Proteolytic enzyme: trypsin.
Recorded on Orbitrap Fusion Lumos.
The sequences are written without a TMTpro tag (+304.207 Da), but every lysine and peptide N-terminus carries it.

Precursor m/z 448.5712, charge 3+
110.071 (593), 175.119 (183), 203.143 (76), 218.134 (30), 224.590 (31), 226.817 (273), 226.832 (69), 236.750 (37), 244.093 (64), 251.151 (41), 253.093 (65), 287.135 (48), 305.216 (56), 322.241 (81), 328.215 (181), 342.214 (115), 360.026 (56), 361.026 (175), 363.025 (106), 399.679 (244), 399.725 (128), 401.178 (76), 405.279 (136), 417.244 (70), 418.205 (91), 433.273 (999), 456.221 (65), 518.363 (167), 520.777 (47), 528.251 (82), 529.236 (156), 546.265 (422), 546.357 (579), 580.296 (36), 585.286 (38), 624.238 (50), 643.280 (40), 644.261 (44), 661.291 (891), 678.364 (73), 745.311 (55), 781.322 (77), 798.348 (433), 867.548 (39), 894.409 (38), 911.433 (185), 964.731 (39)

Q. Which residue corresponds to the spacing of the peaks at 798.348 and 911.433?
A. The spacing of 113.085 matches leucine or isoleucine (L/I), whose residue mass is 113.084.

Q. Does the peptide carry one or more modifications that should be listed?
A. No, none to report.

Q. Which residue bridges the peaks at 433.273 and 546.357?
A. The residue mass of leucine or isoleucine (L/I) is 113.084, which matches the gap of 113.084.

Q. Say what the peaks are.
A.
y1 175.119
y3 418.205
y4 546.265
y5 661.291
y6 798.348
y6++ 399.679
y7 911.433
y7++ 456.221
b1 433.273
b2 546.357
b3++ 342.214
b4++ 399.725
b6++ 520.777
y2-NH3 287.135
y3-NH3 401.178
y4-H2O 528.251
y4-NH3 529.236
y5-H2O 643.280
y5-NH3 644.261
y6-NH3 781.322
y7-NH3 894.409
a1 405.279
a2 518.363
int DQ 244.093
int LH 251.151
int HD 253.093
immonium H 110.071
intact tag 305.216

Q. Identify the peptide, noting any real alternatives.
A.
1. QLHDQNER, probability 99%

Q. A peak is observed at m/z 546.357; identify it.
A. The peak at m/z 546.357 is the ion b2, which here means the first 2 residues (QL), charge 1+.

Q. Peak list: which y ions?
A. y1, y3, y4, y5, y6 and y7.

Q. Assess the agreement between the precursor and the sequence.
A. Calc. m/z 448.5711, error +0.3 ppm.

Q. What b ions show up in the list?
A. b1, b2, b3, b4 and b6.